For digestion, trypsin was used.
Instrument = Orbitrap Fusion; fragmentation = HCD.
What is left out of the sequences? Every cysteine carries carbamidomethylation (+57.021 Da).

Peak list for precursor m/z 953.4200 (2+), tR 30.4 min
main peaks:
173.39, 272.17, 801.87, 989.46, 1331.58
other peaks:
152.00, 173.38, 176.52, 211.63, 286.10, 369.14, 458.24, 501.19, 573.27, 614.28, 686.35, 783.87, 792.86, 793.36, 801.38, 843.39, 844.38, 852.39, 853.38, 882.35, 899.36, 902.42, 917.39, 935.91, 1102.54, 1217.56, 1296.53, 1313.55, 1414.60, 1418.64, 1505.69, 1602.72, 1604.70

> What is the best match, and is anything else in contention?
DSTPSSNDLSTDLDADPR (0.99)

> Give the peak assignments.
272.17 [y2]; 286.10 [b3-H2O]; 458.24 [y4]; 501.19 [internal PSSND]; 573.27 [y5]; 614.28 [internal PSSNDL]; 686.35 [y6]; 792.86 [y15-H2O(2+)]; 793.36 [y15-NH3(2+)]; 801.38 [y7]; 801.87 [y15(2+)]; 843.39 [y16-H2O(2+)]; 852.39 [y16(2+)]; 902.42 [y8]; 917.39 [b9]; 989.46 [y9]; 1102.54 [y10]; 1217.56 [y11]; 1418.64 [y13]; 1505.69 [y14]; 1602.72 [y15]

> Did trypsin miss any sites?
Missed cleavages: none.

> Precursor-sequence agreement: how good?
Theoretical m/z 953.4191; mass error +1.0 ppm.

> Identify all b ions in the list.
b9.

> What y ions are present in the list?
y2, y4, y5, y6, y7, y8, y9, y10, y11, y13, y14, y15 and y16.